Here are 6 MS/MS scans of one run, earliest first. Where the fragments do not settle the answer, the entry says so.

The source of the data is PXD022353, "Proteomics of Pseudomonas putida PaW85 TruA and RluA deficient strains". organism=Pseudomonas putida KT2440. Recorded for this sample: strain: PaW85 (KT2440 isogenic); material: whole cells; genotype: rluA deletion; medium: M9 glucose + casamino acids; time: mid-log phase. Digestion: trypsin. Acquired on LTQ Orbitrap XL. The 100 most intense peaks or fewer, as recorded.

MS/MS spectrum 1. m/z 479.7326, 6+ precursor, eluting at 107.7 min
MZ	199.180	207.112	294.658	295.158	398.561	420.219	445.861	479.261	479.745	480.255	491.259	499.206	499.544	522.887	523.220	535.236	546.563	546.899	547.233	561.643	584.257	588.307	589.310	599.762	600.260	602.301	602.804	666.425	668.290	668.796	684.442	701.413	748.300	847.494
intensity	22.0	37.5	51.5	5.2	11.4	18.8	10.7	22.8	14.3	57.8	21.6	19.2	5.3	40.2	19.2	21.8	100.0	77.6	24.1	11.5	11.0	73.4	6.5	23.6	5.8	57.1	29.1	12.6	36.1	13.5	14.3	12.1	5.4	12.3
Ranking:
#1 LLQHFGIDTPLAAC[Carbamidomethyl]HEHNERDEGGR at M+1 (0.90)
Peak annotations: a2 at 199.180, y11+++ at 445.861, y12+++ at 499.206, y12+++ isotope at 499.544, y13+++ at 522.887, y13+++ isotope at 523.220, y9++ at 535.236, y14+++ at 546.563, y14+++ isotope at 546.899, y14+++ 2nd isotope at 547.233, y15+++ at 584.257, y10++ at 599.762, y10++ isotope at 600.260, y11++ at 668.290, y11++ isotope at 668.796, y12++ at 748.300

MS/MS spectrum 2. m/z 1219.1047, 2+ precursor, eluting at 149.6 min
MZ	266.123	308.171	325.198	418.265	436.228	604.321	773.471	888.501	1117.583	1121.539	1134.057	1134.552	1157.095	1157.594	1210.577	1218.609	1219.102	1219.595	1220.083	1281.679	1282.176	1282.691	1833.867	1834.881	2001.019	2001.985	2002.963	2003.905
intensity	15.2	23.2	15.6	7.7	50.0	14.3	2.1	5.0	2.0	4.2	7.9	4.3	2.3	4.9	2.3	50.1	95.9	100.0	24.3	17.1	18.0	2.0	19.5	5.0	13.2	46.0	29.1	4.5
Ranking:
#1 GIHQPAPSFADQAGGN[Deamidated]DLLETGIK (0.85)
Peak annotations: int. HQ at 266.123, b3 at 308.171, y4 at 418.265, b4 at 436.228, b6 at 604.321, y7 at 773.471, y8 at 888.501, y11 at 1117.583, b11 at 1121.539, y22++ at 1134.057, y22++ isotope at 1134.552, precursor-NH3++ at 1210.577, precursor++ at 1219.102, precursor++ isotope at 1219.595, y18 at 1833.867, y18 isotope at 1834.881, y20 at 2001.985

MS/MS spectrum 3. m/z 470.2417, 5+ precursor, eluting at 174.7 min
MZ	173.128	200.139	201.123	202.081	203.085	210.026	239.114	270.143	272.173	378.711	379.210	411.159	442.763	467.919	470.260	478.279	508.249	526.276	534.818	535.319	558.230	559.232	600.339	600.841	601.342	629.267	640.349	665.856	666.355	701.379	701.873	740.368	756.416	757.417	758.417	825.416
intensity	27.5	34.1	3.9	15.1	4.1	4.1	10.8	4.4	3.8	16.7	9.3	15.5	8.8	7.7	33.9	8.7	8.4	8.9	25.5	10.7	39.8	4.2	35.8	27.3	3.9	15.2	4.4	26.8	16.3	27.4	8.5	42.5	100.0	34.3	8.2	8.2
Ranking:
#1 THGDFASNIAMMLAKPAGMKPR at M+3 (0.98)
Peak annotations: int. AK at 200.139, int. SN at 202.081, int. AM at 203.085, b2 at 239.114, y2 at 272.173, y7++ at 378.711, y7++ isotope at 379.210, b4 at 411.159, y8++ at 442.763, y13+++ at 467.919, y9++ at 478.279, y10++ at 534.818, y10++ isotope at 535.319, b5 at 558.230, b5 isotope at 559.232, y11++ at 600.339, y11++ isotope at 600.841, y11++ 2nd isotope at 601.342, b6 at 629.267, y12++ at 665.856, y12++ isotope at 666.355, y13++ at 701.379, y7 at 756.416, y7 isotope at 757.417, y7 2nd isotope at 758.417

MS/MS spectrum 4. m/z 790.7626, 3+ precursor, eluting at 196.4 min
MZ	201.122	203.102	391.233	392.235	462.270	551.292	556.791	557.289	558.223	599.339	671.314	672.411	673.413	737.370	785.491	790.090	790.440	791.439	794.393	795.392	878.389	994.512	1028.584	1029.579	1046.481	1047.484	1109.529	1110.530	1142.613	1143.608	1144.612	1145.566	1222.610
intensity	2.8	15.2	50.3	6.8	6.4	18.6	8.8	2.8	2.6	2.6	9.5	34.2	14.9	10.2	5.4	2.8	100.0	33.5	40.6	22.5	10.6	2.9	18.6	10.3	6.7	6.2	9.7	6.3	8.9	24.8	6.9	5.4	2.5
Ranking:
#1 SAFHDLKLEALNGGELPLAPFK at M+3 (0.70)
#2 SAFHDLKLEALN[Deamidated]GGELPLAPFK at M+2 (0.15)
Peak annotations for the leading candidate: y3 at 391.233, y3 isotope at 392.235, y4 at 462.270, b10++ at 556.791, b10++ isotope at 557.289, b5 at 558.223, b6 at 671.314, y6 at 672.411, y6 isotope at 673.413, y7 at 785.491, y10 at 1028.584, y10 isotope at 1029.579, y11 at 1142.613, y11 isotope at 1143.608, y11 2nd isotope at 1144.612

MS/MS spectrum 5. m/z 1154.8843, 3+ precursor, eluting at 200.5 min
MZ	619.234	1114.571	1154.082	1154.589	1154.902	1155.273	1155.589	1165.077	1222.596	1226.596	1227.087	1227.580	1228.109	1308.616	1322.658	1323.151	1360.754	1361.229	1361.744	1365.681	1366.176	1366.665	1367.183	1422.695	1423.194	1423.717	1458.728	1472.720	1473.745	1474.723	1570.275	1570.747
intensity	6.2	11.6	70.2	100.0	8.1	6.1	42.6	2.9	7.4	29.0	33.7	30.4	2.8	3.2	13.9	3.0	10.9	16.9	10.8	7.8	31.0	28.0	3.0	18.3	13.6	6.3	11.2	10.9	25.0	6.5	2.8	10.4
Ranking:
#1 C[Carbamidomethyl]MQQALSTVDTPIDYLN[Deamidated]THGTSTPVGDVAEIK (0.45)
Peak annotations: b5 at 619.234, y21++ at 1114.571, y22++ at 1165.077, y23++ at 1222.596, y25++ at 1322.658, y25++ isotope at 1323.151, y26++ at 1366.176, y26++ isotope at 1366.665, y27++ at 1422.695, y27++ isotope at 1423.194

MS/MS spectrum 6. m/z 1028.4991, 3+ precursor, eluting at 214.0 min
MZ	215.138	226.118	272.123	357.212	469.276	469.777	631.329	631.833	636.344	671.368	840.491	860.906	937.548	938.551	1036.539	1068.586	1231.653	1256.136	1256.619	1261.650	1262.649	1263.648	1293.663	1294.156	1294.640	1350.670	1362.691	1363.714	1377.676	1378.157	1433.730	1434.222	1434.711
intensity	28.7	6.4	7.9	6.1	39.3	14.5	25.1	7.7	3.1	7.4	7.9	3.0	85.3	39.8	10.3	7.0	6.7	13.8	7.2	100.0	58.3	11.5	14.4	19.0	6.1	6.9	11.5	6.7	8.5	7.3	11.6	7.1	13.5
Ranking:
#1 MPGYVSTLASGWVDGQATPQVSDVAAGYVR at M+1 (0.55)
Peak annotations: int. VDG at 272.123, y12++ at 631.329, y12++ isotope at 631.833, y6 at 636.344, y10 at 1036.539, y12 at 1261.650, y12 isotope at 1262.649, y12 2nd isotope at 1263.648, y13 at 1362.691, y14 at 1433.730